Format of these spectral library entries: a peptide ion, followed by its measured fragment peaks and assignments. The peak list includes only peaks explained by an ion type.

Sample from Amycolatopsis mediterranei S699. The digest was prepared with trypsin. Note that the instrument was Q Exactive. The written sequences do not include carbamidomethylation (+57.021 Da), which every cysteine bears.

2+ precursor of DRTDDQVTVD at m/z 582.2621
84.0447[19%] <immonium Q-NH3>
101.0714[4%] <immonium Q>
173.1282[41%] <internal VT-CO>
183.1127[18%] <internal VT-H2O>
201.1229[38%] <internal VT>
233.1124[34%] <y2>
334.1605[4%] <y3>
366.1490[4%] <b6²⁺>
457.2054[22%] <b8-H2O²⁺>
457.6986[13%] <b8-NH3²⁺>
466.2077[16%] <b8²⁺>
488.2090[7%] <b4>
603.2370[39%] <b5>
731.2938[100%] <b6>
802.3694[32%] <a7>
830.3635[47%] <b7>
903.4146[6%] <a8>
913.3971[82%] <b8-H2O>
931.4125[38%] <b8>
Certainty: 99%

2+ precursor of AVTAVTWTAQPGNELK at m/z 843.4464
129.1021[4%] <y1-H2O>
143.1182[10%] <a2>
171.1127[14%] <b2>
173.0924[11%] <internal TA>
215.1386[5%] <internal EL-CO>
243.1338[4%] <internal EL>
254.1490[19%] <b3-H2O>
272.1600[24%] <b3>
288.1315[4%] <internal TW>
315.2042[3%] <a4>
325.1860[36%] <b4-H2O>
343.1972[42%] <b4>
398.1688[5%] <internal PGNE>
442.2650[12%] <b5>
511.2467[10%] <internal PGNEL>
525.3034[3%] <b6-H2O>
543.3145[6%] <b6>
639.3417[3%] <y6-H2O>
640.3318[5%] <y6-NH3>
657.3553[100%] <y6>
768.3858[15%] <y7-NH3>
785.4156[4%] <y7>
856.4499[22%] <y8>
957.4993[31%] <y9>
1143.5834[24%] <y10>
1244.6261[49%] <y11>
1343.6821[5%] <y12>
Certainty: 99%

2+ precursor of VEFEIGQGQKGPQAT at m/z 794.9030
120.0658[6%] <y1>
120.0807[32%] <immonium F>
186.0878[7%] <internal GQ>
201.1227[35%] <a2>
215.1386[24%] <internal EI-CO>
225.1239[7%] <internal EI-H2O>
229.1172[91%] <b2>
243.1320[9%] <internal EI>
249.1243[16%] <internal EF-CO>
277.1183[64%] <internal EF>
300.1542[8%] <internal EIG>
354.1766[9%] <internal GPQA>
376.1855[26%] <b3>
388.1467[22%] <internal EFE-H2O>
390.2021[9%] <internal FEI>
406.1596[20%] <internal EFE>
416.2163[9%] <y4>
473.2376[10%] <y5>
477.2344[23%] <y10-H2O²⁺>
505.2281[46%] <b4>
519.2418[9%] <internal EFEI>
601.3284[28%] <y6>
618.3121[7%] <b5>
786.4046[48%] <y8>
897.4288[8%] <y9-NH3>
971.4905[100%] <y10>
1084.5629[31%] <y11>
1173.6036[8%] <b11>
Certainty: 99%

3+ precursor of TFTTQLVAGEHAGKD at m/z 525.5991
110.0716[5%] <immonium H>
120.0809[22%] <immonium F>
129.0658[3%] <internal AG>
175.1077[5%] <internal TT-CO>
185.0917[7%] <internal TT-H2O>
185.1649[3%] <internal LV-CO>
186.1242[3%] <internal GK>
203.1008[4%] <internal TT>
212.1028[3%] <internal TQ-H2O>
213.1599[2%] <internal LV>
214.1546[5%] <internal QL-CO>
221.1281[100%] <a2>
228.1342[3%] <internal VAG>
230.1131[11%] <internal TQ>
242.1496[3%] <internal QL>
249.1229[22%] <b2>
264.1330[3%] <y5²⁺>
313.1500[8%] <internal TTQ-H2O>
319.1608[5%] <y3>
331.1606[8%] <internal TTQ>
343.1990[6%] <internal TQL>
350.1704[3%] <b3>
357.1652[3%] <y7²⁺>
390.1982[7%] <y4>
392.6829[5%] <y8²⁺>
394.2183[3%] <internal HAGK>
395.1672[7%] <internal AGEH>
433.2089[3%] <b4-H2O>
442.2133[4%] <y9²⁺>
444.2447[7%] <internal TTQL>
527.2562[10%] <y5>
553.7831[8%] <y11-H2O²⁺>
554.2748[7%] <y11-NH3²⁺>
561.2663[3%] <b5-H2O>
613.3097[3%] <y12²⁺>
663.8331[3%] <y13²⁺>
664.3400[3%] <y13²⁺ isotope>
674.3464[4%] <b6-H2O>
713.3199[18%] <y7>
784.3568[40%] <y8>
883.4249[24%] <y9>
996.5091[17%] <y10>
1107.5365[3%] <y11-NH3>
Certainty: 99%